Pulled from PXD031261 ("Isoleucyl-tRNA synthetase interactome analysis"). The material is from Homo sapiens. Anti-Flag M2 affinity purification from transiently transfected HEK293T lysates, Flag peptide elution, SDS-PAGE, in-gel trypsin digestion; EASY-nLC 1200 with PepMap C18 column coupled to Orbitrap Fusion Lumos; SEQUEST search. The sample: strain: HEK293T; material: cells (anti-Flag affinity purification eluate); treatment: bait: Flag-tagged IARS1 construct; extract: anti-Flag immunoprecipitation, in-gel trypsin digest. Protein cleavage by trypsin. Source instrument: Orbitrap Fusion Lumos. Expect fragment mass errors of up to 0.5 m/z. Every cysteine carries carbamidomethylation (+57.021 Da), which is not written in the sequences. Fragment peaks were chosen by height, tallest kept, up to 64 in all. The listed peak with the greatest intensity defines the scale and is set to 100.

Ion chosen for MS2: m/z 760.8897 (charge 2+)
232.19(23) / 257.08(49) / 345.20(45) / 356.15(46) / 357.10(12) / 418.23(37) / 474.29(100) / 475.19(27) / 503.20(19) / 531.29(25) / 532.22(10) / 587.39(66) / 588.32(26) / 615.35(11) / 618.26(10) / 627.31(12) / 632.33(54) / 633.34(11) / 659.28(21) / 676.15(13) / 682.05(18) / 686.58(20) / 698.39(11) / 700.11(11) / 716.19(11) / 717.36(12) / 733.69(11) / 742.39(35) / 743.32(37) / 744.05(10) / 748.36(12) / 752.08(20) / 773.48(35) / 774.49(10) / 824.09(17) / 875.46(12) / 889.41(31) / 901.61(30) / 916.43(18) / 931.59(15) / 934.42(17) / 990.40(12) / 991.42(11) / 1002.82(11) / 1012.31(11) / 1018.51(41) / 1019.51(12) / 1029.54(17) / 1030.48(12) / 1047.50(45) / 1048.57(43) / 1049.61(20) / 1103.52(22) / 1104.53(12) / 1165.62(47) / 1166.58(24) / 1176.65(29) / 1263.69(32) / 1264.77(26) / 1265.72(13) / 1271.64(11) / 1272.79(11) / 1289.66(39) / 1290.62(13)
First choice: SAVSQM(ox)QSVIELGR 99%
Modified residues: oxidation on M6; Theoretical neutral mass: 1519.7664 Da; Intensity explained: 54%; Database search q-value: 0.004; Organism: Homo sapiens; Specificity: one end was not made by the enzyme; Order taken from the database: E11-L12, G13-R14
Fragment annotation:
232.19 y2
345.20 b4 or y3
474.29 y4
475.19 y4 M+1
587.39 y5
588.32 y5 M+1
632.33 y11^2+
682.05 y12^2+
686.58 y6
717.36 y13^2+
748.36 b7
752.08 p-H2O^2+
773.48 y7
774.49 y7 M+1
901.61 y8
916.43 b9-H2O
934.42 b9
1029.54 b10-H2O
1047.50 b10
1048.57 y9
1049.61 y9 M+1
1176.65 y10
1263.69 y11
1264.77 y11 M+1
1271.64 b12-H2O
1272.79 b12-H2O M+1
1289.66 b12
1290.62 b12 M+1